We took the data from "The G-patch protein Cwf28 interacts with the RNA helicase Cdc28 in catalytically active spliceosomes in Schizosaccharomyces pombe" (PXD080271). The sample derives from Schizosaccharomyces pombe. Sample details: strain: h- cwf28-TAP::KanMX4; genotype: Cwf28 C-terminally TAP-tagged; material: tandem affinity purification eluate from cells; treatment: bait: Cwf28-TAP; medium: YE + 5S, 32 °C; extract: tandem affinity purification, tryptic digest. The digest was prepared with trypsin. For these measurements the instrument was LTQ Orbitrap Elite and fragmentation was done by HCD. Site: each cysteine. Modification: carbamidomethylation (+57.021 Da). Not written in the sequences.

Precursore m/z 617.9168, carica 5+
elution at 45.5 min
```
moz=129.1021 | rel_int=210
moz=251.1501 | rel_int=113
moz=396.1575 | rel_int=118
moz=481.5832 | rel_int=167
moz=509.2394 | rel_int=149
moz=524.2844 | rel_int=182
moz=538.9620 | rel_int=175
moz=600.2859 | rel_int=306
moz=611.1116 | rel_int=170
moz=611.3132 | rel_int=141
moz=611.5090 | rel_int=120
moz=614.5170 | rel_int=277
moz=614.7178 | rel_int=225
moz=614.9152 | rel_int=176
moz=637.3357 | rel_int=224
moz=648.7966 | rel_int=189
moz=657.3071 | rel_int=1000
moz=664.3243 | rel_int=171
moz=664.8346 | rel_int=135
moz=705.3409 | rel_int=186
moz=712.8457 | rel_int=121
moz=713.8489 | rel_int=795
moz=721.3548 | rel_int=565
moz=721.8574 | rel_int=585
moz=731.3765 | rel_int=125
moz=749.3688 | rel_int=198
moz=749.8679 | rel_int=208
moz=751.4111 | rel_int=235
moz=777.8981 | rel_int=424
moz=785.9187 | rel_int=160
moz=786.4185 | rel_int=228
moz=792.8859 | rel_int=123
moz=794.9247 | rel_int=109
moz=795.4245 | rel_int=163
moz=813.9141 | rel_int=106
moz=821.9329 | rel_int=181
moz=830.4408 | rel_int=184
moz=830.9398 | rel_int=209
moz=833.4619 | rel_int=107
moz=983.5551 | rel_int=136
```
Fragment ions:
y10++ 600.2859
y11++ 657.3071
y12++ 713.8489
y13++ 749.3688
y14++ 792.8859
b5 637.3357
b7 833.4619
b13++ 751.4111
b14++ 794.9247
b15++ 830.4408
y1-H2O 129.1021
y11-NH3++ 648.7966
y12-NH3++ 705.3409
b14-H2O++ 785.9187
b14-NH3++ 786.4185
b15-NH3++ 821.9329
prec-NH3^5 614.5170
int. TM[Oxidation]F 396.1575
int. TM[Oxidation]FL 509.2394
prec-NH3^5 M+1 614.7178
prec-NH3^5 M+2 614.9152
y13++ M+1 749.8679
b14++ M+1 795.4245
b15++ M+1 830.9398
Plausible peptides:
* KTM[Oxidation]FLPVKPLESNSALNSQNEHTEVQK (highly likely, 90%)
Chemical formula: C133H217N37O45S | Calculated mass: 3084.5550 Da | Precursor mass error: -2.4 ppm | Intensity explained: 63% | Neutral mass: 3084.548 Da | Order not shown by the fragments: K1-L5, P6-V7, K8-N13, S18-K27